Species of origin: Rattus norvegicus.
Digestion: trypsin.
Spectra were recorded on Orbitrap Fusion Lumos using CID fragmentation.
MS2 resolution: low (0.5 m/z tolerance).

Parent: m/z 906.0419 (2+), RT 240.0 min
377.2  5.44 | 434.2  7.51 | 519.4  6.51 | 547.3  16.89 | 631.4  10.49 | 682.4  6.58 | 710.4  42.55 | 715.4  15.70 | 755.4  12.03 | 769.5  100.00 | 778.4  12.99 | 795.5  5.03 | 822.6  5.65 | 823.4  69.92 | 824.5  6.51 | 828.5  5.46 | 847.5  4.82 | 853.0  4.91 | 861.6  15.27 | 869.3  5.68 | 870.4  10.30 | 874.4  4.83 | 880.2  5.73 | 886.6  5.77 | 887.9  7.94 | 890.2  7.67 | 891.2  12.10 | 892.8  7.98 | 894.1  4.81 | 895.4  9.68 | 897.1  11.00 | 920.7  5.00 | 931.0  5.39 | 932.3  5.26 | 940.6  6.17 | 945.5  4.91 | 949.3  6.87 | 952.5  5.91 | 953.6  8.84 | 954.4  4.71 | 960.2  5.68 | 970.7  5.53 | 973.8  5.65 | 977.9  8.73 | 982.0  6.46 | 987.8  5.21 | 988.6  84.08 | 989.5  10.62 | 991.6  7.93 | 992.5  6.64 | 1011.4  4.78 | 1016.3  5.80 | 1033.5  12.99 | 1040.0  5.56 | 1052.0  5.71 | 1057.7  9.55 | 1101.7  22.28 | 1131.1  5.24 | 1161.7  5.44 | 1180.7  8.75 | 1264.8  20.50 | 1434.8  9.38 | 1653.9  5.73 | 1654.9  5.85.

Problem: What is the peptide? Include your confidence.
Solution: {"[+229.1629]-FGLYLPLFK[+229.1629]PSA": 0.99}

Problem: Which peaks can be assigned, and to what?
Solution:
b1: 377.2
b2: 434.2
a3: 519.4
b3: 547.3
y4: 631.4
a4: 682.4
b4: 710.4
b9 2+: 769.5
y5: 778.4
a5: 795.5
b5: 823.4
b5 M+1: 824.5
b11 2+: 861.6
y6-NH3: 874.4
parent-H2O 2+: 897.1
y7-H2O: 970.7
y7: 988.6
y7 M+1: 989.5
b7: 1033.5
y8: 1101.7
b8: 1180.7
y9: 1264.8
y11: 1434.8